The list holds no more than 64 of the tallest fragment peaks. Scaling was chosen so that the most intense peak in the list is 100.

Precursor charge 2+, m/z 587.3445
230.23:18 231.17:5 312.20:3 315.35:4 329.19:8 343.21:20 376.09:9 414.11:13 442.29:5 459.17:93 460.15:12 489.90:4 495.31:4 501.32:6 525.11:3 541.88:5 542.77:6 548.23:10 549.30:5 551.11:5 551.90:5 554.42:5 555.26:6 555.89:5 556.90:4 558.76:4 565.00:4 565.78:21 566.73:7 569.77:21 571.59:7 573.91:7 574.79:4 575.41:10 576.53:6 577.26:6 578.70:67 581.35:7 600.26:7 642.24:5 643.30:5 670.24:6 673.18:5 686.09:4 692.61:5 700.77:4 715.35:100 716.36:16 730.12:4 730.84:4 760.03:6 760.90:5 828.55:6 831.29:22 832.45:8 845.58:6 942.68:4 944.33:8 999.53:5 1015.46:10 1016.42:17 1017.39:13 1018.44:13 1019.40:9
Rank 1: (+229.16)-LASVDLNGR (confident, 99%)
Chemical formula: C47[13C]4H89N14[15N]O16; Theoretical neutral mass: 1172.6716 Da; Error: +2.4 ppm; Matched intensity: 54%; Precursor neutral mass: 1172.674 Da; Peptide ends: one end was not made by the enzyme; Order not shown by the fragments: N7-G8
Ion assignments:
230.23 18 y4++
231.17 5 ?
312.20 3 ?
315.35 4 ?
329.19 8 ?
343.21 20 b1
376.09 9 ?
414.11 13 b2
442.29 5 ?
459.17 93 y4
460.15 12 y4 isotope
489.90 4 ?
495.31 4 ?
501.32 6 b3
525.11 3 ?
541.88 5 ?
542.77 6 ?
548.23 10 ?
549.30 5 ?
551.11 5 ?
551.90 5 ?
554.42 5 ?
555.26 6 ?
555.89 5 ?
556.90 4 ?
558.76 4 ?
565.00 4 ?
565.78 21 ?
566.73 7 ?
569.77 21 ?
571.59 7 ?
573.91 7 ?
574.79 4 ?
575.41 10 ?
576.53 6 ?
577.26 6 ?
578.70 67 parent-H2O++
581.35 7 ?
600.26 7 b4
642.24 5 ?
643.30 5 ?
670.24 6 ?
673.18 5 y6
686.09 4 ?
692.61 5 ?
700.77 4 ?
715.35 100 b5
716.36 16 b5 isotope
730.12 4 ?
730.84 4 ?
760.03 6 ?
760.90 5 ?
828.55 6 b6
831.29 22 y8
832.45 8 y8 isotope
845.58 6 ?
942.68 4 ?
944.33 8 ?
999.53 5 b8
1015.46 10 ?
1016.42 17 ?
1017.39 13 ?
1018.44 13 ?
1019.40 9 ?

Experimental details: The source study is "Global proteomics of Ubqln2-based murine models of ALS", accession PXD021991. Species listed for the study: Homo sapiens and Mus musculus. Enzyme used for proteolysis: trypsin. The technique used to fragment the peptides was CID. Low-resolution MS/MS; allow 0.5 m/z on fragment masses.